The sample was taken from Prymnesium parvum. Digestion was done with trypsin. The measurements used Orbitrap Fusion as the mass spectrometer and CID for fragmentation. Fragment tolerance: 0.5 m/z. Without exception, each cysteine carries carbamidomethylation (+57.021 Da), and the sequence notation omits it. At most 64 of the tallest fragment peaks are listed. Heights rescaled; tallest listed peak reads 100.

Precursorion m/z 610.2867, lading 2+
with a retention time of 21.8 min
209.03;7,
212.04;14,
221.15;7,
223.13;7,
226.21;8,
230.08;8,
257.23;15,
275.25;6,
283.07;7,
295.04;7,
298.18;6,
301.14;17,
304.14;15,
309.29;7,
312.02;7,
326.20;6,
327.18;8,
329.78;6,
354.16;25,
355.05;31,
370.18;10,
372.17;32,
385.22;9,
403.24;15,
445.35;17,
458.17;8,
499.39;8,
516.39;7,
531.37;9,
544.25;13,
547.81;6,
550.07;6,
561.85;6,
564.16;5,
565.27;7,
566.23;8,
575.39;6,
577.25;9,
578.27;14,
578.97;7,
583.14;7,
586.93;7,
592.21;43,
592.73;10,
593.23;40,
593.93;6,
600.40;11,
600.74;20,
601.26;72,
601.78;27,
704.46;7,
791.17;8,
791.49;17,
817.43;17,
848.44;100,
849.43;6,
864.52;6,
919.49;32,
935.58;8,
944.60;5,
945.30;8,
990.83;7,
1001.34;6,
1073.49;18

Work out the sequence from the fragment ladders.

The precursor sits at m/z 610.2867 with charge 2+, so the neutral mass is 1218.559 Da.

The y series is read from the C-terminus and starts from water plus a proton (19.018):
y2 275.25: +256.23 = possibly K/Q + K/Q
y3 403.24: +127.99 = K/Q
y4 516.39: +113.15 = L/I
y6 791.49: +275.10 = a gap that could be C(+57.02) + D, or F + K/Q, or K/Q + M(+15.99)
y7 848.44: +56.95 = G
y8 919.49: +71.05 = A
From the final y ion to the whole peptide (MH+): 300.08 = a gap that could be H + Y, or N + W

From a start of one proton (1.007), the b ions read from the N-terminal end:
b ion 230.08: +229.07 = a gap that could be D + N, or K/Q + T
b ion 301.14: +71.06 = A
b ion 372.17: +71.03 = A
b ion 544.25: +172.08 = a gap that could be A + T, or D + G
b ion 817.43: +273.18 = a gap that could be C(+57.02) + L/I, or S + W
b ion 945.30: +127.87 = K/Q
b ion 1073.49: +128.19 = K/Q
From the end of the b ladder to the whole peptide (MH+, less water): 128.07 = K/Q

b 544.25 plus y 791.49 differs from the neutral mass plus two protons by 115.17 = D
b 544.25 plus y 516.39 differs from the neutral mass plus two protons by 159.93 = C(+57.02)

Result: (229.07 Da)AAGDCL(K/Q)(K/Q)(K/Q), incomplete where a mass is shown. Leu and Ile weigh the same, so both are written L.

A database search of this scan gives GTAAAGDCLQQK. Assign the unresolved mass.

229.07: GTA, 229.106 by calculation
Whole peptide: calculated 1218.566 Da, measured 1218.559.

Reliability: firm, 99%
Peak identities: 212.04 (b3-H2O), 230.08 (b3), 257.23 (y2-H2O), 275.25 (y2), 283.07 (b4-H2O), 301.14 (b4), 354.16 (b5-H2O), 372.17 (b5), 385.22 (y3-H2O), 403.24 (y3), 499.39 (y4-NH3), 516.39 (y4), 531.37 (y10²⁺), 544.25 (b7), 601.26 (parent-H2O²⁺), 791.49 (y6), 817.43 (b9), 848.44 (y7), 849.43 (y7 M+1), 919.49 (y8), 945.30 (b10), 1073.49 (b11)